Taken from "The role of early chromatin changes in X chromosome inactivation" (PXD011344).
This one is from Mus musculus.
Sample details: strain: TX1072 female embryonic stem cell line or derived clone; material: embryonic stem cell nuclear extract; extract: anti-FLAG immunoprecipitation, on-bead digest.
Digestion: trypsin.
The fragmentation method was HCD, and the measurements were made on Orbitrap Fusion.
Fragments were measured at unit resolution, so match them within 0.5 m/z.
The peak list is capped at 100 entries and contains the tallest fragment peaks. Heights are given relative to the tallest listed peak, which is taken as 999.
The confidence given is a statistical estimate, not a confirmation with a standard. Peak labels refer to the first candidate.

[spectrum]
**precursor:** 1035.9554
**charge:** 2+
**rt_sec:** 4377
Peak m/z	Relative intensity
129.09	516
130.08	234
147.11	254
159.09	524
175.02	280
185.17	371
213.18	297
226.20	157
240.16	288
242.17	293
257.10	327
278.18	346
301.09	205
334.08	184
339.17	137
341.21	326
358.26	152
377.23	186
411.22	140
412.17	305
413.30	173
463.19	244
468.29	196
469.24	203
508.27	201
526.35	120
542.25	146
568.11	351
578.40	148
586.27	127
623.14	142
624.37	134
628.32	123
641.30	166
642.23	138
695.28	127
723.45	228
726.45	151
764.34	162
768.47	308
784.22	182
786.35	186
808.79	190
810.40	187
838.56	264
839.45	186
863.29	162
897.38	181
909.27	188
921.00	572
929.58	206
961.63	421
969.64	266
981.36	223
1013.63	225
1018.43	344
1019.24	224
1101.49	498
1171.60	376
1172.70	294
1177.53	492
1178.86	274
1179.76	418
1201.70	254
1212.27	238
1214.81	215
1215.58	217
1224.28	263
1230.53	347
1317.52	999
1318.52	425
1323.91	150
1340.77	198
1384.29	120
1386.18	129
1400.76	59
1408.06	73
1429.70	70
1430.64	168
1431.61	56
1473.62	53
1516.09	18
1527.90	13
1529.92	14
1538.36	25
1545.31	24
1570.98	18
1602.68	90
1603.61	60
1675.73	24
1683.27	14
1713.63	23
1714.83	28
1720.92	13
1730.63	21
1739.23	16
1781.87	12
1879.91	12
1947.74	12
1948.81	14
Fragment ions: 129.09 = y(1)-H2O+; 147.11 = y(1)+; 185.17 = a(2)+; 213.18 = b(2)+; 278.18 = y(2)+; 341.21 = b(3)+; 377.23 = y(3)+; 469.24 = b(4)+; 508.27 = b(5)-H2O+; 526.35 = b(5)+; 542.25 = y(9)-H2O++; 641.30 = b(6)+; 726.45 = a(7)+; 764.34 = y(13)-H2O++; 921.00 = y(16)-H2O++; 981.36 = y(8)-NH3+; 1101.49 = y(9)+; 1230.53 = y(10)+; 1317.52 = y(11)+; 1318.52 = y(11)+ M+1; 1430.64 = y(12)+; 1431.61 = y(12)+ M+1; 1602.68 = y(14)+; 1603.61 = y(14)+ M+1; 1713.63 = y(15)-NH3+; 1714.83 = y(15)-NH3+ M+1; 1730.63 = y(15)+
Ranking:
- VLQQGDISECCE[Dehydrated]PYM[Oxidation]VMK | highly likely
Formula: C87H139N21O29S4
Theoretical neutral mass: 2069.8930 Da
Precursor mass error: +1.5 ppm
Matched intensity: 34%
Measured neutral mass: 2069.896 Da